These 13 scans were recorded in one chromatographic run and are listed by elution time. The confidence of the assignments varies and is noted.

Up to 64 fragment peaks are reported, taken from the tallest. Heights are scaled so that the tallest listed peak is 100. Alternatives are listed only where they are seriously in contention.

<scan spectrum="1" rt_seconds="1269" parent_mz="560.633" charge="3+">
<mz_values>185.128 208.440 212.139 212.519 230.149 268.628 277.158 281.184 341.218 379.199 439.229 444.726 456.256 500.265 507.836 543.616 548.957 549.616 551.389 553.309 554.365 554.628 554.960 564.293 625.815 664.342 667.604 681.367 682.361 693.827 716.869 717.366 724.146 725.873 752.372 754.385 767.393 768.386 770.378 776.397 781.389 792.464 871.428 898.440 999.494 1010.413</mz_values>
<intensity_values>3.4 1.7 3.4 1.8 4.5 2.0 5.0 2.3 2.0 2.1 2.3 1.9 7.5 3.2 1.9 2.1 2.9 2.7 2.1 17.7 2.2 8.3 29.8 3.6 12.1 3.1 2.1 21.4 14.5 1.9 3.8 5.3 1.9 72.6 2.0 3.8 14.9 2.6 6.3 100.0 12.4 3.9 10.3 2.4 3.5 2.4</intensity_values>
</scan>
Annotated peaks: 456.26 = y4 | 553.31 = y5 | 277.16 = y5^2 | 681.37 = y6 | 625.82 = y11^2 | 682.36 = y12^2 | 725.87 = y13^2 | 776.40 = y14^2 | 230.15 = b2 | 500.27 = b9^2 | 564.29 = b10^2 | 439.23 = y4-NH3 | 664.34 = y6-NH3 | 716.87 = y13-H2O^2 | 717.37 = y13-NH3^2 | 767.39 = y14-H2O^2 | 212.14 = b2-H2O | 554.63 = p-H2O^3 | 554.96 = p-NH3^3 | 379.20 = int. PPPS
Possible identities:
1. KTSISRPNDQPPPSR (prob. 99%)
Formula: C70H118N24O24
Calculated monoisotopic mass: 1678.8751 Da
From protein: Putative exocyst complex component sec3 protein (CTHT_0043330, G0S8T7)
Species: Chaetomium thermophilum

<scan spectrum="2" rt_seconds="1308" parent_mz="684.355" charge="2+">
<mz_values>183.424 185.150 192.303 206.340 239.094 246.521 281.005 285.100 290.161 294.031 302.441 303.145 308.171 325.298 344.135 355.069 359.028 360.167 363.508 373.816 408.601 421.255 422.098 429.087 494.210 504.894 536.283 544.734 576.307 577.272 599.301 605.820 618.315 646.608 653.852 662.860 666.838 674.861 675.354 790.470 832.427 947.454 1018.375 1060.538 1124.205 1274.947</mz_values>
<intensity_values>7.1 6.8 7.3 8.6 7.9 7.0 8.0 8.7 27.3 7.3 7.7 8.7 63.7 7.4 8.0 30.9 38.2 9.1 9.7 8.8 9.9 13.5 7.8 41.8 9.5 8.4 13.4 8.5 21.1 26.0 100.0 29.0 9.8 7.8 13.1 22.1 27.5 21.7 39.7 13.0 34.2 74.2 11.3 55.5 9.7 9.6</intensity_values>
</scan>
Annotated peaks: 576.31 = y5 | 832.43 = y7 | 947.45 = y8 | 1060.54 = y9 | 599.30 = y10^2 | 308.17 = b3 | 421.26 = b4 | 536.28 = b5 | 290.16 = b3-H2O | 675.35 = p-H2O^2
Possible identities:
1. GLHLDQQGSKER (prob. 90%)
Formula: C56H94N20O20
Calculated monoisotopic mass: 1366.6953 Da
From protein: Uncharacterized protein (CTHT_0036110, G0S7A0)
Species: Chaetomium thermophilum

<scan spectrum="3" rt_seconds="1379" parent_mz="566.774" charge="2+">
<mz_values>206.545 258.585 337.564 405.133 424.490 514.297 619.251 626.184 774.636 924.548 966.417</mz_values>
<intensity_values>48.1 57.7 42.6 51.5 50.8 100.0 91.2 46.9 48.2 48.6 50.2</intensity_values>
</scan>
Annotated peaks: 514.30 = y4 | 619.25 = b5
Possible identities:
1. MTRDDPIER (prob. 60%)

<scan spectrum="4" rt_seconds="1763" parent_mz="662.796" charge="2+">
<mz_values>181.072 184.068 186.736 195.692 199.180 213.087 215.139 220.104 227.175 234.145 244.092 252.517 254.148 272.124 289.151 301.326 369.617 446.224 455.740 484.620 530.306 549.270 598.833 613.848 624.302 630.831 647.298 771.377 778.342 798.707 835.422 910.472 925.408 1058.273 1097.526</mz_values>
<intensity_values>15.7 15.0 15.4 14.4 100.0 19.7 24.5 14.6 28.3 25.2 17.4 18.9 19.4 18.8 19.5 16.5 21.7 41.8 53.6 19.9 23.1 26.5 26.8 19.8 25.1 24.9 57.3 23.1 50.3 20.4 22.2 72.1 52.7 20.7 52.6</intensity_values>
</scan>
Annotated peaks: 234.15 = y2 | 446.22 = y4 | 647.30 = y6 | 778.34 = y7 | 925.41 = y8 | 272.12 = b3
Possible identities:
1. VGDQFMSNPDSK (prob. 99%)
Formula: C55H85N15O21S
Calculated monoisotopic mass: 1323.5765 Da
From protein: Pyrroloquinoline quinone-dependent pyranose dehydrogenase beta-propeller domain-containing protein (CTHT_0041120, G0SA61)
Species: Chaetomium thermophilum

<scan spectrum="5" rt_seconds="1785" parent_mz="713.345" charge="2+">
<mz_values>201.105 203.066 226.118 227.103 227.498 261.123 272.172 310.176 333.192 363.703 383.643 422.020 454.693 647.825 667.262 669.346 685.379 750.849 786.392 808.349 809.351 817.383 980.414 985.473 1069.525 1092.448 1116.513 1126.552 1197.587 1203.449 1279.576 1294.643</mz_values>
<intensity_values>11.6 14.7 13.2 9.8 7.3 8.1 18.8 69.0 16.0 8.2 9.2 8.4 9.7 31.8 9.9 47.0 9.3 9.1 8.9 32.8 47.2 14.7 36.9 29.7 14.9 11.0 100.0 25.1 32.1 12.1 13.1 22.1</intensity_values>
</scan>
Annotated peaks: 310.18 = y2 | 1069.53 = y8 | 1126.55 = y9 | 1197.59 = y10 | 1294.64 = y11 | 647.83 = y11^2 | 1116.51 = b10 | 1279.58 = b11 | 201.11 = a2 | 226.12 = int. PAG
Possible identities:
1. MPAGPVRYEDYK (prob. 99%)
Formula: C64H96N16O19S
Calculated monoisotopic mass: 1424.6758 Da
From protein: NADH-ubiquinone oxidoreductase 49 kDa subunit-like protein (CTHT_0057080, G0SCG0)
Species: Chaetomium thermophilum

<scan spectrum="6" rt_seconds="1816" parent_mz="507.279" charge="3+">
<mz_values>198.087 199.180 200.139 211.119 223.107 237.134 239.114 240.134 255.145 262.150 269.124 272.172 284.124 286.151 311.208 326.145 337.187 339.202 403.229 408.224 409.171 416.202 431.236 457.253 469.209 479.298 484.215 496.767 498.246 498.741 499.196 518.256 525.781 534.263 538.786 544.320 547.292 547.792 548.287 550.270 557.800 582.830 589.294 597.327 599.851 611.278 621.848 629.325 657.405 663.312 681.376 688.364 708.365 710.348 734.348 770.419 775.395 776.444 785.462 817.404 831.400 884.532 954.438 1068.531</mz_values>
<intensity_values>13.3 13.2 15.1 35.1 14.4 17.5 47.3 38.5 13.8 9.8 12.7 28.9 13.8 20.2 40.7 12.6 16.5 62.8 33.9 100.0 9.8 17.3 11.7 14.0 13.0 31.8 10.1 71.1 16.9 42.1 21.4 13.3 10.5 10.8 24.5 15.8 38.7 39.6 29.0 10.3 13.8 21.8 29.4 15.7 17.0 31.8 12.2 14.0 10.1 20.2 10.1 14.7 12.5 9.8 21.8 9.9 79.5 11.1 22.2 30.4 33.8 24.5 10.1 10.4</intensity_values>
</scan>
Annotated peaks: 431.24 = y3 | 544.32 = y4 | 657.41 = y5 | 785.46 = y6 | 884.53 = y7 | 599.85 = y10^2 | 681.38 = y11^2 | 286.15 = y2-NH3
Possible identities:
1. ASYDAKVQLIQQR (prob. 90%)
Formula: C66H110N20O21
Calculated monoisotopic mass: 1518.8154 Da
From protein: MICOS complex subunit MIC60 (CTHT_0073820, G0SHY5)
Species: Chaetomium thermophilum

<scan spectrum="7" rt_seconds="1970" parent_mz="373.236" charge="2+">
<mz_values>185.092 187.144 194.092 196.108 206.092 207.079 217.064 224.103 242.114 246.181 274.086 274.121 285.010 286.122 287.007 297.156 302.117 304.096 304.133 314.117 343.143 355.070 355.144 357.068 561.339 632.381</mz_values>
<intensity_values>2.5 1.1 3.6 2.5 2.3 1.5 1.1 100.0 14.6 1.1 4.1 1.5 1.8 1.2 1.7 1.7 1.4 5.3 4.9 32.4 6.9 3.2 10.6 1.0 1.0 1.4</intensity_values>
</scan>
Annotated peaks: 246.18 = y2 | 561.34 = y5 | 632.38 = y6
Possible identities:
1. IAMAIVK (prob. 90%)
Formula: C34H64N8O8S
Calculated monoisotopic mass: 744.4568 Da
From protein: CDP-diacylglycerol--glycerol-3-phosphate 3-phosphatidyltransferase (CTHT_0027700, G0S776)
Species: Chaetomium thermophilum

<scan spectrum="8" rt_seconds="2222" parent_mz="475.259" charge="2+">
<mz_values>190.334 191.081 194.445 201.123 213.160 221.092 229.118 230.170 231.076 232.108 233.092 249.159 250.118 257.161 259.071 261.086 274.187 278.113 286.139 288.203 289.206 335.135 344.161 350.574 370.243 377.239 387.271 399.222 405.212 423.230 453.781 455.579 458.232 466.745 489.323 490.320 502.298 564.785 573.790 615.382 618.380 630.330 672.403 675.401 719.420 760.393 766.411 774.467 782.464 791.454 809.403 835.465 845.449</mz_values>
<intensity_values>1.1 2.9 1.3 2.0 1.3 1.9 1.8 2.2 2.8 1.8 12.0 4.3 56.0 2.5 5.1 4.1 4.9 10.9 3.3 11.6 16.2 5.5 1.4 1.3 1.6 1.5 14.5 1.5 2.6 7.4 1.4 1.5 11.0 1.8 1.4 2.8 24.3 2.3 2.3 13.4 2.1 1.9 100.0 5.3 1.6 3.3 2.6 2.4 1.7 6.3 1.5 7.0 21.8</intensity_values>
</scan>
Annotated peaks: 274.19 = y2 | 387.27 = y3 | 502.30 = y4 | 615.38 = y5 | 672.40 = y6 | 835.47 = y7 | 278.11 = b2 | 335.14 = b3 | 257.16 = y2-NH3 | 370.24 = y3-NH3 | 261.09 = b2-NH3 | 250.12 = a2 | 466.75 = p-NH3^2 | 201.12 = int. LD-CO | 213.16 = int. LV | 221.09 = int. YG | 229.12 = int. LD | 286.14 = int. GLD | 399.22 = int. GLDL
Possible identities:
1. NYGLDLVR (prob. 99%)
Formula: C42H68N12O13
Calculated monoisotopic mass: 948.5029 Da
From protein: T-complex protein 1 subunit alpha (CTHT_0036130, G0S7A2)
Species: Chaetomium thermophilum

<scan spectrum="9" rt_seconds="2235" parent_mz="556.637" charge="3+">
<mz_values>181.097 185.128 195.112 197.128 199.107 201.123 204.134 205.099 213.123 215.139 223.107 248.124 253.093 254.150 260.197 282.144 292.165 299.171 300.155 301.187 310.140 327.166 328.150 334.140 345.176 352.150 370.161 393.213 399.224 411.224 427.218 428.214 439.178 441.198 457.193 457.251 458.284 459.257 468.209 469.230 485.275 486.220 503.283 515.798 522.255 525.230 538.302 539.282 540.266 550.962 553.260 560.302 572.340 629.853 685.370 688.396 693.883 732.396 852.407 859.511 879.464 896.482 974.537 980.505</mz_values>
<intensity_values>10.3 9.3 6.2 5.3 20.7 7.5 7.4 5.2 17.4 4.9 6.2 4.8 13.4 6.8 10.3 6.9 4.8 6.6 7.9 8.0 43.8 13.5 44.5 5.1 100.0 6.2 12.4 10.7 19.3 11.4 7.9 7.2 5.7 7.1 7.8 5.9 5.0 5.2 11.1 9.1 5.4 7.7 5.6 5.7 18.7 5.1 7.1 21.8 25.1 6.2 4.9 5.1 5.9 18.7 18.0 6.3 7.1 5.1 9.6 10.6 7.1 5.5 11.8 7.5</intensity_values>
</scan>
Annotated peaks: 204.13 = y2 | 560.30 = y5 | 688.40 = y6 | 458.28 = y8^2 | 515.80 = y9^2 | 572.34 = y10^2 | 629.85 = y11^2 | 693.88 = y12^2 | 282.14 = b3 | 525.23 = b5 | 980.51 = b9 | 685.37 = y12-NH3^2 | 254.15 = a3 | 550.96 = p-NH3^3
Possible identities:
1. (-17.03)-QGLQDLDKVKENLGK (prob. 99%)
Formula: C72H122N20O25
Calculated monoisotopic mass: 1666.8890 Da
From protein: Phospholipase (CTHT_0038480, G0S8L2)
Species: Chaetomium thermophilum

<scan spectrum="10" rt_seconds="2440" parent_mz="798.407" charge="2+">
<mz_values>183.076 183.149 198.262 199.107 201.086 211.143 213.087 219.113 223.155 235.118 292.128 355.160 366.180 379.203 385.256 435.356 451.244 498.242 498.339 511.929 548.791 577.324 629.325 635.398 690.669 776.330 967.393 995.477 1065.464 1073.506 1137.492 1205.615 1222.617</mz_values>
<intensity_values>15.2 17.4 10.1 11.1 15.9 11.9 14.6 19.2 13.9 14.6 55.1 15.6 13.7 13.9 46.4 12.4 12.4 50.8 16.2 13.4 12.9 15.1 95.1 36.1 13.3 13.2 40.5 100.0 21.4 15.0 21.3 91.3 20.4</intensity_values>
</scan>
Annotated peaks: 629.33 = y5 | 995.48 = y9 | 498.24 = y9^2 | 1205.62 = y11 | 292.13 = b3 | 183.15 = int. PI-CO | 211.14 = int. PI | 213.09 = int. PD
Possible identities:
1. AGYVPIPGPDPELDR (prob. 90%)
Formula: C72H110N18O23
Calculated monoisotopic mass: 1594.7991 Da
From protein: 3-phytase (CTHT_0038500, G0S8L4)
Species: Chaetomium thermophilum

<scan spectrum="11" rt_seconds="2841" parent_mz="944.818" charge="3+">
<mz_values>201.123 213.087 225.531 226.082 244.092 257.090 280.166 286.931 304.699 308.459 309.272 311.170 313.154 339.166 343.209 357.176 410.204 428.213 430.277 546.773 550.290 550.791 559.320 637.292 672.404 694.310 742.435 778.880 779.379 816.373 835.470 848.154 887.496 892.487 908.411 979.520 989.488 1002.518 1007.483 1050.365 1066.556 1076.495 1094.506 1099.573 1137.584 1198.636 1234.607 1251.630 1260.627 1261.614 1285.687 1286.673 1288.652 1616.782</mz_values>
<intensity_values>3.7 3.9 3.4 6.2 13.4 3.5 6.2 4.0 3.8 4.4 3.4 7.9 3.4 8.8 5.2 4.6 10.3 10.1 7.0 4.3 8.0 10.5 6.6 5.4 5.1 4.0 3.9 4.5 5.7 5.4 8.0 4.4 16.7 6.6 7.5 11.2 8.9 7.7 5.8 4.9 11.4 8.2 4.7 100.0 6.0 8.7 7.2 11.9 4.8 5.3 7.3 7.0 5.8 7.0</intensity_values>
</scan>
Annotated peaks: 430.28 = y4 | 559.32 = y5 | 280.17 = y5^2 | 672.40 = y6 | 887.50 = y8 | 1002.52 = y9 | 1099.57 = y10 | 550.29 = y10^2 | 1198.64 = y11 | 1285.69 = y12 | 244.09 = b2 | 357.18 = b3 | 428.21 = b4 | 1234.61 = b12 | 1286.67 = y25-NH3^2 | 226.08 = b2-H2O | 339.17 = b3-H2O | 410.20 = b4-H2O | 1616.78 = b16-H2O | 213.09 = int. PD | 550.79 = y10^2 iso1
Possible identities:
1. ENIALGVDDHGLVDVSVPDSQIEAALR (prob. 90%)
Formula: C121H198N34O44
Calculated monoisotopic mass: 2831.4301 Da
From protein: Uncharacterized protein (CTHT_0072760, G0SG01)
Species: Chaetomium thermophilum

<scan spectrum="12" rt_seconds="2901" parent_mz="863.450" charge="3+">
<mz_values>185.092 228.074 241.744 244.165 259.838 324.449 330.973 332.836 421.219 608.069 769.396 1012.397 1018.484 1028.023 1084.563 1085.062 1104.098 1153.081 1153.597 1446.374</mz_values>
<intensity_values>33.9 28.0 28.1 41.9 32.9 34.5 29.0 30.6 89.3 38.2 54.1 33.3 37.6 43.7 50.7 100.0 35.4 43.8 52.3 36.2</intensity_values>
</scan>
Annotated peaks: 244.17 = y2 | 1028.02 = y18^2 | 1084.56 = y19^2 | 185.09 = b2 | 421.22 = b4 | 1085.06 = y19^2 iso1
Possible identities:
1. (+42.01)-AAVHLSPRPPLSPPLEFFADC(+57.02)PK (prob. 60%)

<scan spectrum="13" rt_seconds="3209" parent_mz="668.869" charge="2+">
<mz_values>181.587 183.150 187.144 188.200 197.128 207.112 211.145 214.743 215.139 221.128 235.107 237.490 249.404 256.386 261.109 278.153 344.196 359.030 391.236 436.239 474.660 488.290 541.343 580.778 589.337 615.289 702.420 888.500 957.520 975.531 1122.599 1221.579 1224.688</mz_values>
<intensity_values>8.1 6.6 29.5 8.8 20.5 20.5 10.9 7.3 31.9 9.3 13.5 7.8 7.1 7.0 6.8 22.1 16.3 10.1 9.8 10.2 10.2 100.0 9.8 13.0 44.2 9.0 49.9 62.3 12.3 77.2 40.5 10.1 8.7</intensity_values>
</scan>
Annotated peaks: 278.15 = y2 | 391.24 = y3 | 488.29 = y4 | 589.34 = y5 | 702.42 = y6 | 888.50 = y7 | 975.53 = y8 | 1122.60 = y9 | 215.14 = b2 | 436.24 = y7-NH3^2 | 957.52 = y8-H2O | 197.13 = b2-H2O | 344.20 = b3-H2O | 187.14 = a2 | 183.15 = int. PL-CO | 207.11 = int. FS-CO | 211.15 = int. PL | 235.11 = int. FS
Possible identities:
1. LTFSWLTPLMK (prob. 99%)
Formula: C65H101N13O15S
Calculated monoisotopic mass: 1335.7261 Da
From protein: Putative resistance protein (CTHT_0025910, G0S691)
Species: Chaetomium thermophilum

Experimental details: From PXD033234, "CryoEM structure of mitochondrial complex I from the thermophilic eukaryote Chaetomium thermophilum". Sample from Thermochaetoides thermophila. Purified complex I reduced with TCEP, alkylated with IAA, digested on S-Trap, C18 desalted; nanoLC on 50 cm C18 column, 45 min gradient, Orbitrap Fusion Lumos data-dependent HCD. Recorded for this sample: material: purified mitochondrial complex I. Cleaved with trypsin. MS instrument: Orbitrap Fusion Lumos | fragmentation: HCD.